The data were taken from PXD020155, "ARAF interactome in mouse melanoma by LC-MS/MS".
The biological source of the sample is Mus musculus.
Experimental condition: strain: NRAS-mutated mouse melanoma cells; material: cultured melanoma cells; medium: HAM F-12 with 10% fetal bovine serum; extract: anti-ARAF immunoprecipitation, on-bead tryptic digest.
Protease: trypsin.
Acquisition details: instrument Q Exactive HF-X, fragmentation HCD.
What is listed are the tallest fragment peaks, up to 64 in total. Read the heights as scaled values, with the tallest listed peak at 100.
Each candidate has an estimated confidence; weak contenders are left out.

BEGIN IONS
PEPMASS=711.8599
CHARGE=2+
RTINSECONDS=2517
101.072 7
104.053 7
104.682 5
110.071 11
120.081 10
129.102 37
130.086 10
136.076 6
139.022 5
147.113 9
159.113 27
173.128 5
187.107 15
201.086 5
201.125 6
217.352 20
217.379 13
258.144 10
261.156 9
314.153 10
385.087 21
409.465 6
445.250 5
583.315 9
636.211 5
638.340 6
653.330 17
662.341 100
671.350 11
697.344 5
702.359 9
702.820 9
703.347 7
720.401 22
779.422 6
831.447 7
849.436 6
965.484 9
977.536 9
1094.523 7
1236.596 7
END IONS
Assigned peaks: 120.08: immonium F | 129.10: y1-H2O+ | 130.09: y1-NH3+ | 147.11: y1+ | 159.11: a2+ | 187.11: b2+ | 258.14: b3+ | 261.16: y2+ | 703.35: precursor-NH3++ | 779.42: y6+ | 965.48: y7+ | 1094.52: y8+ | 1236.60: y10+
Proposed sequence: SVAAEWRNTFNK
Probability: 0.99
Next best: none found
Elemental formula: C63H95N19O19 | Theoretical neutral mass: 1421.7052 Da | Backbone bonds with an ion: 7 of 11 | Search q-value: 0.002 | Protein: 2-oxoglutarate dehydrogenase-like, mitochondrial (Ogdhl, E9Q7L0) | Protein positions: 494-505 | Termini: one end was not made by the enzyme